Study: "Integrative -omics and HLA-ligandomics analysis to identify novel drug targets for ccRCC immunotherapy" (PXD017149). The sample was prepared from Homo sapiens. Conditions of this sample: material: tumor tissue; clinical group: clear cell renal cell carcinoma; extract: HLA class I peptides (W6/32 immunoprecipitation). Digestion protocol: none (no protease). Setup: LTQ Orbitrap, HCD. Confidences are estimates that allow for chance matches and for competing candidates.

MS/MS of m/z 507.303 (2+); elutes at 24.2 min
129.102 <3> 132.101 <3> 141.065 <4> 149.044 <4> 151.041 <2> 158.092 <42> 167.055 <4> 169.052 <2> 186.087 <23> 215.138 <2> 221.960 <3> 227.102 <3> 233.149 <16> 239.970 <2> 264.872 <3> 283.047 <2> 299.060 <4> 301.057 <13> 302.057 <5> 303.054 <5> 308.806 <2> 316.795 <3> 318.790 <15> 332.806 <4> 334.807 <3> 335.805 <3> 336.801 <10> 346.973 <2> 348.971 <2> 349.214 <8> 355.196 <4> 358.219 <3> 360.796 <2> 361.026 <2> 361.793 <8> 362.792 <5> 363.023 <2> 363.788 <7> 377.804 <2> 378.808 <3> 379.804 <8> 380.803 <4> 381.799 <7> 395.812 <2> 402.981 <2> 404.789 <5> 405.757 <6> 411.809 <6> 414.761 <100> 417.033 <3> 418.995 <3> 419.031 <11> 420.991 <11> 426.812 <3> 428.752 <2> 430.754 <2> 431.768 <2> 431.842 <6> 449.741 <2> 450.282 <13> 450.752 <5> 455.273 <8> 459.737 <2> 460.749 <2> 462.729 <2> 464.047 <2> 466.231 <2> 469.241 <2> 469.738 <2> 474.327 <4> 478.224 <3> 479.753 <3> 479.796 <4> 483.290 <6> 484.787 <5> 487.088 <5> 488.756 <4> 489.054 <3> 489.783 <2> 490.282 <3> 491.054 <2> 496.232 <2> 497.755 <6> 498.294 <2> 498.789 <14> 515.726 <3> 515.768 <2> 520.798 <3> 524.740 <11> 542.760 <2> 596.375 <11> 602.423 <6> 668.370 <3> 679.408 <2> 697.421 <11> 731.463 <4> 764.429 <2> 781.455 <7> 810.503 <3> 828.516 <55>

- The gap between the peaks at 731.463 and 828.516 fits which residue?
  Peak-to-peak difference 97.053; matches proline (P), residue mass 97.053.

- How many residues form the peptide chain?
  The peptide has 9 residues.

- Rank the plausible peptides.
  NAPEKKITL (0.99)

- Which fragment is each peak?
  132.101 -> y1, 158.092 -> a2, 186.087 -> b2, 215.138 -> y2-H2O, 227.102 -> int. PE, 233.149 -> y2, 355.196 -> int. PEK, 405.757 -> y7-H2O^2, 414.761 -> y7^2, 450.282 -> y8^2, 474.327 -> y4, 483.290 -> int. PEKK, 498.294 -> p-H2O^2, 498.789 -> p-NH3^2, 596.375 -> int. PEKKI, 602.423 -> y5, 668.370 -> b6, 697.421 -> int. PEKKIT, 731.463 -> y6, 764.429 -> b7-NH3, 781.455 -> b7, 810.503 -> y7-H2O, 828.516 -> y7

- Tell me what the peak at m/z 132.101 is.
  The m/z 132.101 peak is y1, meaning the last residue (L), charge 1+.

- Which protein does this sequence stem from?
  Forkhead box protein C2 (FOXC2, Q99958), residues 87 to 95.

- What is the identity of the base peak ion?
  Peak m/z 414.761 -> y7^2: the last 7 residues (PEKKITL), charge 2+.

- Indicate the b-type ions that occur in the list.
  b2, b6 and b7.